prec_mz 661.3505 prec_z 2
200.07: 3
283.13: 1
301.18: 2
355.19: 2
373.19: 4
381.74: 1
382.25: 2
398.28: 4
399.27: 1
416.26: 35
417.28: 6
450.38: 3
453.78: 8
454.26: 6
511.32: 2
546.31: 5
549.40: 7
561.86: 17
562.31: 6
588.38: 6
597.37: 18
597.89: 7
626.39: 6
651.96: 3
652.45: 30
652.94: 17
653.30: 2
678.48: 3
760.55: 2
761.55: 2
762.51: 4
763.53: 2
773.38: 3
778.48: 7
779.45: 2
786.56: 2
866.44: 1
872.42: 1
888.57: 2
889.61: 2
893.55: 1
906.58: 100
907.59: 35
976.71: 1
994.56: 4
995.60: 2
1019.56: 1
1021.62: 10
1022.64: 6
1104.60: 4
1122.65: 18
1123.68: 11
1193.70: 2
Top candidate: AKTDPMEVFRK, 0.98
Calculated monoisotopic mass: 1320.6860 Da
Fragment matches: y7 (906.58), y7 M+1 (907.59), b4 (416.26), precursor-18^2 (652.45), y9 (1122.65), y9^2 (561.86), y9 M+1 (1123.68), y8 (1021.62), y7^2 (453.78), y4 (549.40), b10^2 (588.38), b4 M+1 (417.28), y8 M+1 (1022.64), b6-18 (626.39), y9-18 (1104.60), b4-18 (398.28), b7 (773.38), y5 (678.48), b2 (200.07), y3 (450.38), y7-18 (888.57), b9 (1019.56)

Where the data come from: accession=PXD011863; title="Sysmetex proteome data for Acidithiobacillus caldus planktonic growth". Organism: Acidithiobacillus caldus. Recorded for this sample: material: planktonic cells. The digest was prepared with trypsin. Instrument of acquisition: LTQ Orbitrap Elite. Fragments were measured at unit resolution, so match them within 0.5 m/z.